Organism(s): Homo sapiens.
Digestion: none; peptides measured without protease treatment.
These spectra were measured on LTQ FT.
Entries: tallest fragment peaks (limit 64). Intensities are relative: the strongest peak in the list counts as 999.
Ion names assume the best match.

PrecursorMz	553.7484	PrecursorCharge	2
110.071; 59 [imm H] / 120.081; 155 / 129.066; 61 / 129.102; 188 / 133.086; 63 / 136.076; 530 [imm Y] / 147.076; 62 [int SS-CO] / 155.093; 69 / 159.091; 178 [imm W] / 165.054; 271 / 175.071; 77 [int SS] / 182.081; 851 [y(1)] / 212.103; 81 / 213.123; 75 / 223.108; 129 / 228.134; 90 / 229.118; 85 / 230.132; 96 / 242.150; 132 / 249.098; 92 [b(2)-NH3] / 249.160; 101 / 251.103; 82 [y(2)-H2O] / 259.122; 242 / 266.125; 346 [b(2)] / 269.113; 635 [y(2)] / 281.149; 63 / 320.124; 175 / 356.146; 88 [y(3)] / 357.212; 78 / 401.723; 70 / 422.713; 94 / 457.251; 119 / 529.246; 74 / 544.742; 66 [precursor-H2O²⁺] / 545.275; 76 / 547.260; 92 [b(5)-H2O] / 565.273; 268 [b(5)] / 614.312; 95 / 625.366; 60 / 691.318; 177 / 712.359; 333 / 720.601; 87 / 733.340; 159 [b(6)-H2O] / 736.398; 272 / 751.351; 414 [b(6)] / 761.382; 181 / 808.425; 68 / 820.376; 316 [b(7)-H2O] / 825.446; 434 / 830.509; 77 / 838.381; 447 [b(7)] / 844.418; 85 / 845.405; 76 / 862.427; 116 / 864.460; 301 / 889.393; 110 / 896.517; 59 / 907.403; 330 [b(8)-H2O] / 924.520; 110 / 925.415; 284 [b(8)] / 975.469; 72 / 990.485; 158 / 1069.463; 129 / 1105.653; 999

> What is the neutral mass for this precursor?
A neutral mass of 1105.482 Da follows from (m/z − 1.00728) × 2.

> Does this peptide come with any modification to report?
Negative.

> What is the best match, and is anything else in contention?
HQPTTWSSY
Confidence in the match: 0.99
Next best: nothing close
Probable second peptide in the scan: KEVEQFTQV (2+, m/z 554.29): b(3) at 357.21; b(5) at 614.31; b(6) at 761.38; b(7) at 862.43; b(8) at 990.49